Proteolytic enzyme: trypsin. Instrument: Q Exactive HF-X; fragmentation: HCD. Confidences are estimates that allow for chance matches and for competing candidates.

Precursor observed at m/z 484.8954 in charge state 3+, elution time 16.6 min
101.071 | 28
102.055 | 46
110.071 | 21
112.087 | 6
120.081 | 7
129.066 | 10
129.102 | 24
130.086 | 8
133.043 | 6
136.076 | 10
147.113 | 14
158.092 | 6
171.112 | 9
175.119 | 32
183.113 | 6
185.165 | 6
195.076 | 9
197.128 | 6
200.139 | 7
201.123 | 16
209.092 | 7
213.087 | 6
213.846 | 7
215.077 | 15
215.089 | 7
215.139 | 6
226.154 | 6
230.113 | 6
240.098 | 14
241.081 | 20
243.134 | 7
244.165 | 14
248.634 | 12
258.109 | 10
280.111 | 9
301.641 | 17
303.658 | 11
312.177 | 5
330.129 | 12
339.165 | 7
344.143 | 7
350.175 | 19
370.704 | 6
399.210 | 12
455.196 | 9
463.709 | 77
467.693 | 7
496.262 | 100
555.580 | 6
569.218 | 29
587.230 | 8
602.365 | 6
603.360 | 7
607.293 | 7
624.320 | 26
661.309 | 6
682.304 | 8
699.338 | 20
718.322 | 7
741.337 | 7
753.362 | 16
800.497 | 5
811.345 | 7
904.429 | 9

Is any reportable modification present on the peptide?
The answer is no.

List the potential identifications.
QEVDDLEQPSHR, probability 99%

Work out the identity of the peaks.
101.071 is a1 | 102.055 is imm(E) | 110.071 is imm(H) | 112.087 is imm(R-17) | 158.092 is y1-17 | 175.119 is y1 | 215.139 is LE-28 internal | 230.113 is a2 | 240.098 is b2-18 | 241.081 is b2-17 | 243.134 is LE internal | 248.634 is y4^2 | 258.109 is b2 | 303.658 is y5-18^2 | 312.177 is y2 | 330.129 is VDD internal | 339.165 is b3-18 | 344.143 is EVD internal | 399.210 is y3 | 496.262 is y4 | 569.218 is b5-18 | 587.230 is b5 | 607.293 is y5-17 | 624.320 is y5 | 682.304 is b6-18 | 753.362 is y6 | 811.345 is b7-18